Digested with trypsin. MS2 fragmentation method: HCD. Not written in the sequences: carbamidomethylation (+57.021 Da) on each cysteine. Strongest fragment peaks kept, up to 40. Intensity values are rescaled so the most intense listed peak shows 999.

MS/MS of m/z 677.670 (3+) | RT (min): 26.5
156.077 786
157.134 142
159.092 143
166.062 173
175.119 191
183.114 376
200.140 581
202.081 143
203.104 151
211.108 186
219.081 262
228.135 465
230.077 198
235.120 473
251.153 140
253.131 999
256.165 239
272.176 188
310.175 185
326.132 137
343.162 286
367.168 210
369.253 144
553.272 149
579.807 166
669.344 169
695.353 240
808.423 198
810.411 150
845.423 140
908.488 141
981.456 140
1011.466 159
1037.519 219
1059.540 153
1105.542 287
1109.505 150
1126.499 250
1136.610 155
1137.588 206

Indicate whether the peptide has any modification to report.
No reportable modification.

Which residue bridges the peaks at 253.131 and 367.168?
The residue mass of asparagine (N) is 114.043, which matches the gap of 114.037.

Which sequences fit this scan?
LNDSSENLVNHINTINPH
Confidence: 99%
Other candidates: none in contention

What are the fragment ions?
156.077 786 y1
157.134 142 ?
159.092 143 ?
166.062 173 ?
175.119 191 ?
183.114 376 ?
200.140 581 a2
202.081 143 int ND-CO
203.104 151 ?
211.108 186 b2-NH3
219.081 262 ?
228.135 465 b2
230.077 198 int ND
235.120 473 y2-H2O
251.153 140 int HI
253.131 999 y2
256.165 239 ?
272.176 188 ?
310.175 185 ?
326.132 137 b3-NH3
343.162 286 b3
367.168 210 y3
369.253 144 ?
553.272 149 ?
579.807 166 y10++
669.344 169 ?
695.353 240 y6
808.423 198 y7
810.411 150 ?
845.423 140 ?
908.488 141 ?
981.456 140 ?
1011.466 159 ?
1037.519 219 ?
1059.540 153 y9
1105.542 287 ?
1109.505 150 ?
1126.499 250 ?
1136.610 155 ?
1137.588 206 ?

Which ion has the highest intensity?
Identity of m/z 253.131: y2 - the last 2 residues (PH), charge 1+.

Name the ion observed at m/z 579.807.
The peak at m/z 579.807 is the ion y10++, which here means the last 10 residues (VNHINTINPH), charge 2+.

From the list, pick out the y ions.
y1, y2, y3, y6, y7, y9 and y10.